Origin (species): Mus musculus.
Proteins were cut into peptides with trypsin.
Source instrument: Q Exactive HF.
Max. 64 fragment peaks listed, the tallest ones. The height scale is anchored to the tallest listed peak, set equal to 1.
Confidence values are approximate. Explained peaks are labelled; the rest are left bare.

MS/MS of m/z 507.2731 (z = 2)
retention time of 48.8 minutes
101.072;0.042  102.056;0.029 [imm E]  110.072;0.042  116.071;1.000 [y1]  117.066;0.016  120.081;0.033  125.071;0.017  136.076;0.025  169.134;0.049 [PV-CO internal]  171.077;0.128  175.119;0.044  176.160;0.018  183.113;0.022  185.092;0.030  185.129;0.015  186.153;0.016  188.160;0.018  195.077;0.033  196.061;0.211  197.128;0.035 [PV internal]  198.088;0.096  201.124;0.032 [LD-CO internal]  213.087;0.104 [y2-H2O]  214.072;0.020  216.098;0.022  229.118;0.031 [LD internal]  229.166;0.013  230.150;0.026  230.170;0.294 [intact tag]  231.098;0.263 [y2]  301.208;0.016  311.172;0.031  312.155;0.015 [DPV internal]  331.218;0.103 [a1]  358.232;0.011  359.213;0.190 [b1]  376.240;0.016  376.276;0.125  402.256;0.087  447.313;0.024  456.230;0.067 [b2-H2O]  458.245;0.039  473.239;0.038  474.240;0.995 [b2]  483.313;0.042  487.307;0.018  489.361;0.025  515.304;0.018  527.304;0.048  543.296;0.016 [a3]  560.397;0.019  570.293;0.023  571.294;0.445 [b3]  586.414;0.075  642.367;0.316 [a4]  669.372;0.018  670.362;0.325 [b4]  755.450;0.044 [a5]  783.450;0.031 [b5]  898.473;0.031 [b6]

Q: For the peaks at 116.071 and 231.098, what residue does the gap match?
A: The residue matching the gap of 115.027 is aspartate (D), residue mass 115.027.

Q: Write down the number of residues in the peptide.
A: It has 7 residues.

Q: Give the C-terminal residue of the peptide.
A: Proline, written P.

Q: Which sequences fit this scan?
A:
1) [+229.1629]-EDPVLDP, probability 0.99

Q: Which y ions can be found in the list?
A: y1 and y2.